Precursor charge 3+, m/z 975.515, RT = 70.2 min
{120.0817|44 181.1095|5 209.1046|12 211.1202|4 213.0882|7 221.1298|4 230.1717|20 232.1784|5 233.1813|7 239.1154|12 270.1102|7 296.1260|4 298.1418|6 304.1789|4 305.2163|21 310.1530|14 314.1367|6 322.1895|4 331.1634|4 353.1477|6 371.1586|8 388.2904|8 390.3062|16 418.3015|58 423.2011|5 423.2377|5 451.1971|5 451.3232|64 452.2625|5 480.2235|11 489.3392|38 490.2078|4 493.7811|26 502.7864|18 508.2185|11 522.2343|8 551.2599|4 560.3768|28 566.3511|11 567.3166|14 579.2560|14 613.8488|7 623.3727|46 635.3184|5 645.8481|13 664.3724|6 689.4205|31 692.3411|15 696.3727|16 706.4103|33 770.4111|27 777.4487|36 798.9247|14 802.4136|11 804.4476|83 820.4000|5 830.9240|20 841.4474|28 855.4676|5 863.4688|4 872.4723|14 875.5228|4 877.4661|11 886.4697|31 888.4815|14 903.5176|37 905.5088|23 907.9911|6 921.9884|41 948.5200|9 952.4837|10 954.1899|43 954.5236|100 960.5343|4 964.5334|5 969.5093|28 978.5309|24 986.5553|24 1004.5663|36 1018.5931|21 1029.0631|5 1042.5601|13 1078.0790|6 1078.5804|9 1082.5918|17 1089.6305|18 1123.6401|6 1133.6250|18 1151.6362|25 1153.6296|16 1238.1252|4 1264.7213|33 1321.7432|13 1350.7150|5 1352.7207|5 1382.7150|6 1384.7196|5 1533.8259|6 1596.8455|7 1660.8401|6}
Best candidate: (+304.21)-LAAEDVTFIGPDTHAIQAM(+15.99)GDK(+304.21)
Certainty: 0.99
Matched intensity: 83%
Cleavages seen: 20 of 21
Protein's organism: Mus musculus
Observed mass: 2923.523 Da
Order taken from the database: P11-D12
Matched peaks:
* 954.5236 = precursor-CH4SO 3+ 13C
* 804.4476 = b5
* 451.3232 = y1
* 418.3015 = b1
* 623.3727 = y3
* 120.0817 = immonium F
* 954.1899 = precursor-CH4SO 3+
* 921.9884 = b15 2+
* 489.3392 = b2
* 903.5176 = b6
* 1004.5663 = b7
* 777.4487 = y5-CH4SO
* 1264.7213 = b9
* 706.4103 = y4-CH4SO
* 886.4697 = b14 2+
* 689.4205 = b4
* 841.4474 = y5
* 560.3768 = b3
* 969.5093 = y6
* 770.4111 = y4
* 1151.6362 = b8
* 978.5309 = b16 2+
* 986.5553 = b7-H2O
* 905.5088 = y6-CH4SO
* 1018.5931 = y7-CH4SO
* 305.2163 = whole tag
* 830.9240 = y13 2+
* 1133.6250 = b8-H2O
* 1089.6305 = y8-CH4SO
* 1082.5918 = y7
* 696.3727 = y10 2+
* 1153.6296 = y8
* 390.3062 = a1
* 798.9247 = y13-CH4SO 2+
* 310.1530 = internal THA
* 1321.7432 = b10
* 1042.5601 = b17 2+
* 645.8481 = y9 2+
* 209.1046 = internal HA
* 239.1154 = internal TH
* 566.3511 = y2
* 802.4136 = y12 2+
* 877.4661 = b14-H2O 2+
* 952.4837 = y6-NH3
* 1078.5804 = b18 2+ 13C
* 522.2343 = internal PDTHA
* 371.1586 = internal GPDT
* 270.1102 = internal GPD
* 1596.8455 = y13-CH4SO
* 613.8488 = y9-CH4SO 2+
* 213.0882 = internal PD
* 314.1367 = internal PDT
* 1660.8401 = y13
* 664.3724 = y10-CH4SO 2+
* 1123.6401 = a8
* 1078.0790 = b18 2+
* 1533.8259 = b12
* 635.3184 = internal PDTHAI
* 451.1971 = internal PDTH
* 181.1095 = internal HA-CO
* 423.2377 = internal THAI
* 211.1202 = internal TH-CO
* 296.1260 = internal PDT-H2O
* 322.1895 = internal HAI
* 875.5228 = a6

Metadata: The sample analysed here came from Mus musculus. The sample: extract: streptavidin-enriched biotinylated proteins; fraction: fraction 6. The protein sample was treated with trypsin for digestion. Fragmentation: HCD.